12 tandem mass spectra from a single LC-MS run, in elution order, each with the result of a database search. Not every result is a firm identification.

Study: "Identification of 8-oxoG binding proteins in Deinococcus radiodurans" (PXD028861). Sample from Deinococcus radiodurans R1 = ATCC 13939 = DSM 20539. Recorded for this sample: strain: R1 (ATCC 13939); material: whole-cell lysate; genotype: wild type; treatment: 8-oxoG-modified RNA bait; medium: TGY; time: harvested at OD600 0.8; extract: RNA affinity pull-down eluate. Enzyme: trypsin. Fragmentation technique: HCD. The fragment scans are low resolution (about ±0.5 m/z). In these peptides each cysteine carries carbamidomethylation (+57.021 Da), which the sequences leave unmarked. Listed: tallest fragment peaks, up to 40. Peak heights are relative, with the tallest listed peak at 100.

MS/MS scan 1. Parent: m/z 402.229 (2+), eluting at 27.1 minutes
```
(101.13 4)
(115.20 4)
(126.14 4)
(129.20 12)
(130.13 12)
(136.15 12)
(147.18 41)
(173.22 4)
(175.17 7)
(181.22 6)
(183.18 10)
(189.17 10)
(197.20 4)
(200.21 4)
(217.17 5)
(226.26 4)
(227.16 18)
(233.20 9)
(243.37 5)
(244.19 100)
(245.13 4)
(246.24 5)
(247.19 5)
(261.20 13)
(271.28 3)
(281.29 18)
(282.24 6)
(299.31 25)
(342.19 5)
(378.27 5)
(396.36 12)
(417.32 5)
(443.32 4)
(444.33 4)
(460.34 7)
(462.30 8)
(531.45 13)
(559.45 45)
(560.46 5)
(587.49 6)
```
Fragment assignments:
129.20: y1-H2O
147.18: y1
189.17: a2
217.17: b2
246.24: y2
587.49: y5
Possible sequences: {"SEEIVVK": "80%"}

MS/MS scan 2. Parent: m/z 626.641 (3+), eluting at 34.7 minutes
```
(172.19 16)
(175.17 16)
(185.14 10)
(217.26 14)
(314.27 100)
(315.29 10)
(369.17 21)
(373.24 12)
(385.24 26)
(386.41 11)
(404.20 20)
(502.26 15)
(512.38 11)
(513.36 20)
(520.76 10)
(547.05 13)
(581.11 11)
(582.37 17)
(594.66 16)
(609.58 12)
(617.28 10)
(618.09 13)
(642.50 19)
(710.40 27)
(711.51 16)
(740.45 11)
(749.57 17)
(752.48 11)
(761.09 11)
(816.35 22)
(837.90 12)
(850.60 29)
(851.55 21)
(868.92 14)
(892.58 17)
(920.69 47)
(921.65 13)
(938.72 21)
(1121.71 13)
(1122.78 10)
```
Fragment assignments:
404.20: y3
512.38: b6-NH3
642.50: b7
740.45: b8-NH3
749.57: y6
761.09: y14²⁺
850.60: y7
1121.71: y10
1122.78: y10 iso1
Possible sequences: {"AASQGNLDTGLTTEDKEK": "90%"}
Formula: C76H128N22O33; From protein: Flavin monoamine oxidase-related protein (DR_A0274, Q9RYN6)

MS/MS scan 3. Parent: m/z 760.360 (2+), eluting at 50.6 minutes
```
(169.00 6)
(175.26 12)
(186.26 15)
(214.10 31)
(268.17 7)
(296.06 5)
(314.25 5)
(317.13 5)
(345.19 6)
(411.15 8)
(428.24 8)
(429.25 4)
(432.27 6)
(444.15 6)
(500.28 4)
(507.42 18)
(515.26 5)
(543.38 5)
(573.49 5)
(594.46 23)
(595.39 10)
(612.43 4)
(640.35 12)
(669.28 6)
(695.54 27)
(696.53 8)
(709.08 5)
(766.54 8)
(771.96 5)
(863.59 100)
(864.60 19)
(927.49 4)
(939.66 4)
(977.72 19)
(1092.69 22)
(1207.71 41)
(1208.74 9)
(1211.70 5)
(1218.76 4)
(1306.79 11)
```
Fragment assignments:
175.26: y1
186.26: a2
214.10: b2
428.24: b4
507.42: y4
515.26: a5
543.38: b5
594.46: y5
595.39: y5 iso1
640.35: b6-NH3
695.54: y6
696.53: y6 iso1
766.54: y7
863.59: y8
864.60: y8 iso1
977.72: y9
1092.69: y10
1207.71: y11
1208.74: y11 iso1
1306.79: y12
Possible sequences: {"VNVDDNPATSGQFR": "99%"}
Formula: C63H98N20O24; From protein: Thioredoxin (DR_0944, Q9RVS8)

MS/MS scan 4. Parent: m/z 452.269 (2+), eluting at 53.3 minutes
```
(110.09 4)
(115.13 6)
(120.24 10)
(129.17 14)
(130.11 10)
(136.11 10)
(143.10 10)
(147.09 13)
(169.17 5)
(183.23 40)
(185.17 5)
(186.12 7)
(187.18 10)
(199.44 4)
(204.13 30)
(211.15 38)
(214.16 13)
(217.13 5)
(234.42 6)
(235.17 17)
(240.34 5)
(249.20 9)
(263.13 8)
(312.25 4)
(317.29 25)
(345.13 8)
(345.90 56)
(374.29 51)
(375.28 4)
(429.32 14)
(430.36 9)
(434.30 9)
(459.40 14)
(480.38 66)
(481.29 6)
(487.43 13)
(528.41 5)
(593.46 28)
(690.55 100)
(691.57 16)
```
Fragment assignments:
115.13: b2
129.17: y1-H2O
136.11: immonium Y
147.09: y1
187.18: y2-NH3
204.13: y2
214.16: b3
317.29: y3
345.90: y6²⁺
480.38: y4
481.29: y4 iso1
593.46: y5
690.55: y6
691.57: y6 iso1
Possible sequences: {"GGVPIYIGK": "99%"}
Formula: C43H70N10O11; From protein: UvrABC system protein C (uvrC, Q9RUN0)

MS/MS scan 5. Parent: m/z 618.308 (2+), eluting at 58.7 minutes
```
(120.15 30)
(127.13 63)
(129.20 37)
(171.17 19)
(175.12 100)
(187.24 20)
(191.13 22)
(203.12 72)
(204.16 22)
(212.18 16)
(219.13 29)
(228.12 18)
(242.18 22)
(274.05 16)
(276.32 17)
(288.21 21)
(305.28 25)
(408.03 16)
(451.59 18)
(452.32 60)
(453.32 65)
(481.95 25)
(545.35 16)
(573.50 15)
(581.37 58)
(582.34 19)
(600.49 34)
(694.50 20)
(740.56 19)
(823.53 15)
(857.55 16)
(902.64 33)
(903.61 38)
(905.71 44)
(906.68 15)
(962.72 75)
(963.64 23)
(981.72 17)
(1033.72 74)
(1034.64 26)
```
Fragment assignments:
120.15: immonium F
129.20: y1-H2O
175.12: a2
187.24: y2-NH3
203.12: b2
274.05: b3
288.21: y3-NH3
305.28: y3
452.32: y4
453.32: y8²⁺
481.95: y9²⁺
581.37: y5
582.34: y5 iso1
694.50: y6
905.71: y8
906.68: y8 iso1
962.72: y9
963.64: y9 iso1
1033.72: y10
1034.64: y10 iso1
Possible sequences: {"AMAGPNIEFTGK": "99%"}
Formula: C54H86N14O17S; From protein: First mannosyl transferase (DR_A0040, Q9RZB4)

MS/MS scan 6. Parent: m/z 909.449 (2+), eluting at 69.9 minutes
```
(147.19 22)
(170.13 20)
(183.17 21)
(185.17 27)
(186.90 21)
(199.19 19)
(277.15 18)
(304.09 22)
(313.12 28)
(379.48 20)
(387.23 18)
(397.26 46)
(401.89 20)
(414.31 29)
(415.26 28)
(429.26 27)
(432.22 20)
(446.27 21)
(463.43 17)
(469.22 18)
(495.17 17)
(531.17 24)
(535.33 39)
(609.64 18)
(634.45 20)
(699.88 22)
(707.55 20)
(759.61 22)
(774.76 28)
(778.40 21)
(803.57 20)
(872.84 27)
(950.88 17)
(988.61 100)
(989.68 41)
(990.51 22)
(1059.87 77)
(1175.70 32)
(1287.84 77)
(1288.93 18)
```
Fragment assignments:
147.19: y1
199.19: b2-NH3
313.12: b3-H2O
414.31: b4-H2O
432.22: b4
446.27: y8²⁺
495.17: y9²⁺
531.17: b5
535.33: y4
707.55: y6
759.61: b7
778.40: y7
988.61: y9
989.68: y9 iso1
1059.87: y10
1287.84: y12
1288.93: y12 iso1
Possible sequences: {"QSDTVLDAPIAGDYQPK": "99%"}
Formula: C79H124N20O29; From protein: peptidoglycan glycosyltransferase (DR_0479, Q9RX36)

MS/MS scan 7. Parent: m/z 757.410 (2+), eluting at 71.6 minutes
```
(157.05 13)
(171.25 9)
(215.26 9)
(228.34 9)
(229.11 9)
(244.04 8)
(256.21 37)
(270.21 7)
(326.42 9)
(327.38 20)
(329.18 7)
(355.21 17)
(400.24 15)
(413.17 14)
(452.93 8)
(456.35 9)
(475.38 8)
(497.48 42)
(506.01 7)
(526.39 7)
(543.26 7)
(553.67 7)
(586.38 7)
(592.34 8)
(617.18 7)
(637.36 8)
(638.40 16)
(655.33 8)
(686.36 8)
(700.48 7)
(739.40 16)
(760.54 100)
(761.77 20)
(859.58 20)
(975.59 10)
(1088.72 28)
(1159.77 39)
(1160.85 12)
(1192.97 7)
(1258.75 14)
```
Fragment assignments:
157.05: b2
228.34: a3
256.21: b3
327.38: a4
355.21: b4
637.36: b7-H2O
638.40: b7-NH3
655.33: b7
760.54: y7
859.58: y8
1088.72: y10
1159.77: y11
1160.85: y11 iso1
1258.75: y12
Possible sequences: {"GVVVANDVPGFVANR": "90%"}
Formula: C67H108N20O20; From protein: Probable 3-hydroxyacyl-CoA dehydrogenase (DR_2477, P83589)

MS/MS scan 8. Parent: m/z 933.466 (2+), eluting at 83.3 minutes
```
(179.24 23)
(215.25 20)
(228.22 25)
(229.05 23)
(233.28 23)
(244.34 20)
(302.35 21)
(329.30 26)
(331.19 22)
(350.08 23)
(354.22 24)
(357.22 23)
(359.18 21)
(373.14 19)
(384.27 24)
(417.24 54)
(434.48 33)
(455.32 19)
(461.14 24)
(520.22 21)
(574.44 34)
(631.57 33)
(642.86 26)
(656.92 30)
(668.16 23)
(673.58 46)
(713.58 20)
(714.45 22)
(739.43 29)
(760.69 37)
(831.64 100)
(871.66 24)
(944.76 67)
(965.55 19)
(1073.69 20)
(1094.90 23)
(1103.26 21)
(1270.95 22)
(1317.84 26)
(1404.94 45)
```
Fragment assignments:
228.22: b2
434.48: a4
574.44: y5
673.58: y6
760.69: y7
831.64: y8
944.76: y9
1073.69: y10
1317.84: y12
1404.94: y13
Possible sequences: {"LNSFSDEELASVQAVTR": "99%"}
Formula: C79H128N22O30; From protein: Thioredoxin-like fold domain-containing protein (DR_2019, Q9RSV3)

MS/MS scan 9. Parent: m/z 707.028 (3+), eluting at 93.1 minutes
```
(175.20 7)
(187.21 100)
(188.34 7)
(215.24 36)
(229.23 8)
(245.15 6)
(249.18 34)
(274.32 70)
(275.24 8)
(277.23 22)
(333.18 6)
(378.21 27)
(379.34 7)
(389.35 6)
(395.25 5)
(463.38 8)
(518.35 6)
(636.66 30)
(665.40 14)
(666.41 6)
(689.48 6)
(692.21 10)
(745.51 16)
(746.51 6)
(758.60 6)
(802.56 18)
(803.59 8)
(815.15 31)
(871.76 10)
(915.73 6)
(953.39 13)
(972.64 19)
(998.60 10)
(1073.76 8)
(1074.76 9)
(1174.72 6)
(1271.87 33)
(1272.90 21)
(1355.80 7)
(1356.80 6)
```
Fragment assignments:
175.20: y1
187.21: a2
215.24: b2
274.32: y2
333.18: y5²⁺
378.21: b3
379.34: b3 iso1
389.35: y3
463.38: a4
518.35: y4
636.66: y11²⁺
665.40: y5
666.41: y5 iso1
692.21: y12-H2O²⁺
758.60: y13²⁺
802.56: y6
803.59: y6 iso1
815.15: y14²⁺
871.76: y15²⁺
915.73: y7
953.39: y16²⁺
972.64: y8
1073.76: y9
1174.72: y10
1271.87: y11
1272.90: y11 iso1
Possible sequences: {"TIYILDEPTTGLHFEDVR": "99%"}
Formula: C96H147N23O31; From protein: UvrABC system protein A (uvrA, Q46577)

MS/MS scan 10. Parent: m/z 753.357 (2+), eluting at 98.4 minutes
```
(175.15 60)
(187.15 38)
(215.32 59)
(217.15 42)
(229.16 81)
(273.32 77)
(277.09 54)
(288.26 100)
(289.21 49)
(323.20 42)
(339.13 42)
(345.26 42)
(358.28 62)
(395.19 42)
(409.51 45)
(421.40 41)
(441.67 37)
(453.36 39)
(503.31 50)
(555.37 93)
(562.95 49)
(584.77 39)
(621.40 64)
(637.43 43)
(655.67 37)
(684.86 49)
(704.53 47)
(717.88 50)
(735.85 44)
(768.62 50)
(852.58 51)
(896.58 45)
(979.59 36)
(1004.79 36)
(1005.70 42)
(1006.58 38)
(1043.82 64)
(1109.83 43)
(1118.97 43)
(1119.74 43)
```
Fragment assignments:
175.15: y1
187.15: b2
288.26: y2
345.26: y3
621.40: y5
768.62: y6
896.58: y7
Possible sequences: {"DAFEFQM[+15.9949]LYGIR": "99%"}
Formula: C69H100N16O20S; From protein: Proline dehydrogenase (DR_0814, Q9RW55)

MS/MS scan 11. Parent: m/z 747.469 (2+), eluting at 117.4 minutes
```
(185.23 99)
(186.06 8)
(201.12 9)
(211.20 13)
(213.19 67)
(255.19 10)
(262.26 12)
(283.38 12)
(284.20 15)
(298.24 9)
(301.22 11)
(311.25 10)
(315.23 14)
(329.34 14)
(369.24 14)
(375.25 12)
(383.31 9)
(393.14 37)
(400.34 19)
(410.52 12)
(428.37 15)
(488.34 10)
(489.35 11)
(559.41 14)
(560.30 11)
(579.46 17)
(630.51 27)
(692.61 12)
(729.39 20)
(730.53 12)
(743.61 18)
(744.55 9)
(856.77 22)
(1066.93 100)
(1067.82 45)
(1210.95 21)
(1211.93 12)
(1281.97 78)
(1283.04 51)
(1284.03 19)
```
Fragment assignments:
185.23: a2
213.19: b2
262.26: y2
284.20: b3
375.25: y3
400.34: a5
410.52: b5-H2O
428.37: b5
488.34: y4
559.41: y5
630.51: y6
743.61: y7
744.55: y7 iso1
856.77: y8
1066.93: y10
1067.82: y10 iso1
1210.95: y12
1211.93: y12 iso1
1281.97: y13
1283.04: y13 iso1
Possible sequences: {"LVAGSPLLLAALLDK": "99%"}
Formula: C70H124N16O19; From protein: Nitroreductase domain-containing protein (DR_1271, Q9RUW0)

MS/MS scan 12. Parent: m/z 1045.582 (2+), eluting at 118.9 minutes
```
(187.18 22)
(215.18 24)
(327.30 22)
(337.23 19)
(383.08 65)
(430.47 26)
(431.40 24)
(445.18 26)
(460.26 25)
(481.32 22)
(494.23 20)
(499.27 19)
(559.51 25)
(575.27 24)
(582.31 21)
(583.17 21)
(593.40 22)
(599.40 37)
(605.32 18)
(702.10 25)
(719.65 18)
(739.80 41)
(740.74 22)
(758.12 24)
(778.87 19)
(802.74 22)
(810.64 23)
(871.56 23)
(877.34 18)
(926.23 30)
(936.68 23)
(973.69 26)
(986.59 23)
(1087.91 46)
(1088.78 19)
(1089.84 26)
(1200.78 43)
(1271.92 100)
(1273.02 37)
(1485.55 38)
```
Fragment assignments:
187.18: a2
215.18: b2
430.47: y4
739.80: y7
740.74: y7 iso1
810.64: y8
973.69: y9
1087.91: y10
1088.78: y10 iso1
1200.78: y11
1271.92: y12
1273.02: y12 iso1
Possible sequences: {"TLEDFGGVALNYAPVIGLIK": "90%"}
Formula: C98H156N22O28; From protein: Glycerol-3-phosphate dehydrogenase (DR_1019, Q9RVK8)